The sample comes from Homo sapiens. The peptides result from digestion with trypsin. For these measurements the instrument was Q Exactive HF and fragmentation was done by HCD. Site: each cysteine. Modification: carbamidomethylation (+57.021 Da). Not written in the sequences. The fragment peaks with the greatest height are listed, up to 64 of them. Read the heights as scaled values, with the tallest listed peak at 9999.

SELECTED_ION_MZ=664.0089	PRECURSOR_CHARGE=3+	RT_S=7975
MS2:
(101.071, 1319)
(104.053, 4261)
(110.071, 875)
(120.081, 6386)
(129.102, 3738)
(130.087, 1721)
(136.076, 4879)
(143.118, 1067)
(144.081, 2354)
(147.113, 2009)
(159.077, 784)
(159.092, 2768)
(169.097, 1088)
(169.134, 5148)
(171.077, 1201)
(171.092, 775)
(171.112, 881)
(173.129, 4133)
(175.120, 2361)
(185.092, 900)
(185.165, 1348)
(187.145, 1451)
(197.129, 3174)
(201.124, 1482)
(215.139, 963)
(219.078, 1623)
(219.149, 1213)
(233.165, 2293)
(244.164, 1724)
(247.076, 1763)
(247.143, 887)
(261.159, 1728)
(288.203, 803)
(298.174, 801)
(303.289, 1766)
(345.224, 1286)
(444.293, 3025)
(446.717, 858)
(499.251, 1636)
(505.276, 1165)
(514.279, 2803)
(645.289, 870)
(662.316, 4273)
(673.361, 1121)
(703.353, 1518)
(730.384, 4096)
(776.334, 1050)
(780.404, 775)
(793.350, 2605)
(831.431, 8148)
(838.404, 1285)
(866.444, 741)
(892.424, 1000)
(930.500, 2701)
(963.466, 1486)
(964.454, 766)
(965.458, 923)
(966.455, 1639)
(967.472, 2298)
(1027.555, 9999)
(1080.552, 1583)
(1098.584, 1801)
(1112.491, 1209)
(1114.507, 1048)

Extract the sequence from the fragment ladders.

Precursor record: m/z 664.0089 | charge 3+ | neutral mass 1989.005 Da.

The y series goes from the C-terminus, and its starting value is water plus a proton (19.018):
y1 175.120: +156.102 = R
y2 288.203: +113.083 = L/I
y3 345.224: +57.021 = G
y4 444.293: +99.069 = V
y6 673.361: +229.068 = maybe D + N; order not shown
y7 730.384: +57.023 = G
y8 831.431: +101.047 = T
y9 930.500: +99.069 = V
y10 1027.555: +97.055 = P
y11 1098.584: +71.029 = A
Difference between MH+ and the last y ion: 891.43 = a gap, not read here

b series, reading in from the N-terminus, initial value a proton (1.007):
b2 185.092: +184.085 = maybe P + S; order not shown
b(n) 499.251: +314.159 = maybe K + W; order not shown
b(n) 662.316: +163.065 = Y
b(n) 793.350: +131.034 = M
b(n) 892.424: +99.074 = V
b(n) 963.466: +71.042 = A

Partial sequence: <gap 184.085><gap 314.159>YMVAPVTG<gap 229.068>VGLR. L stands for leucine or isoleucine, which have the same mass.

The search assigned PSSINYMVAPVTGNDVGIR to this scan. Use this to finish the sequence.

184.085: PS, 184.085 by calculation
314.159: SIN, 314.159 by calculation
229.068: ND, 229.070 by calculation
Total: 1988.999 Da calculated, 1989.005 Da from the precursor.

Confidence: confident
Assigned peaks: 1027.555 [y10], 831.431 [y8], 169.134 [int(PV-28)], 136.076 [Imm-Y], 662.316 [b6], 104.053 [Imm-M], 173.129 [int(SI-28)], 730.384 [y7], 197.129 [int(PV)], 444.293 [y4], 514.279 [y10^2], 930.500 [y9], 793.350 [b7], 175.120 [y1], 1098.584 [y11], 499.251 [b5], 963.466 [b9], 201.124 [int(SI)], 345.224 [y3], 505.276 [y10-18^2], 673.361 [y6], 169.097 [int(AP)], 143.118 [int(VA-28)], 776.334 [b7-17], 892.424 [b8], 185.092 [b2], 171.112 [int(VA)], 645.289 [b6-17], 288.203 [y2], 298.174 [int(PVT)], 159.077 [int(TG)]